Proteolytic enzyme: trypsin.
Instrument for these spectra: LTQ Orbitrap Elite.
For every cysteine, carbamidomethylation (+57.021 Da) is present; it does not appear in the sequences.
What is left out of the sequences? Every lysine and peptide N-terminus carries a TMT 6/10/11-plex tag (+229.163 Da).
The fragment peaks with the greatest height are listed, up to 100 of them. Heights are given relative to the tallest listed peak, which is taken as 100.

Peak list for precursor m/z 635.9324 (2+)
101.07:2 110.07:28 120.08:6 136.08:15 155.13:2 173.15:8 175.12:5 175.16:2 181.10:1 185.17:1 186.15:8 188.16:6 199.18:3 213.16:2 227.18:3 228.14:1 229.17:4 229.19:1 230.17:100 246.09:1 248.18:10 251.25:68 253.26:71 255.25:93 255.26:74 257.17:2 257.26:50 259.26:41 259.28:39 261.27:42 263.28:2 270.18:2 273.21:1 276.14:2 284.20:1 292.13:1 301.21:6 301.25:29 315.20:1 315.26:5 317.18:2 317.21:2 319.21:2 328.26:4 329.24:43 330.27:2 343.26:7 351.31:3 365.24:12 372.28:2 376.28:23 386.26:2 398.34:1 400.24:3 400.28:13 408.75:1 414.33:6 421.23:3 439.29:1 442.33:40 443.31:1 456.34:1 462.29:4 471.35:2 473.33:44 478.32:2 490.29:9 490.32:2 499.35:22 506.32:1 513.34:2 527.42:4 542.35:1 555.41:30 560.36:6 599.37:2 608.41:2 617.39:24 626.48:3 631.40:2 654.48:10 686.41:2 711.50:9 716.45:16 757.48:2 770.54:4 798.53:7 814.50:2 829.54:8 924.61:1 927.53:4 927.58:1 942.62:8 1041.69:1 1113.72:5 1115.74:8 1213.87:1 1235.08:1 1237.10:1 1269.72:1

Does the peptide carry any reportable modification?
No, there is none to report.

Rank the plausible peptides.
VLLVGSPK
Est. probability: 0.99

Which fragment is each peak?
230.17 intact tag, 270.18 int(LVG), 301.25 a1, 329.24 b1, 376.28 y1, 414.33 a2, 442.33 b2, 473.33 y2, 527.42 a3, 542.35 y3-H2O, 555.41 b3, 560.36 y3, 617.39 y4, 626.48 a4, 654.48 b4, 711.50 b5, 716.45 y5, 770.54 a6, 798.53 b6, 829.54 y6, 924.61 y7-H2O, 942.62 y7

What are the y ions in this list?
y1, y2, y3, y4, y5, y6 and y7.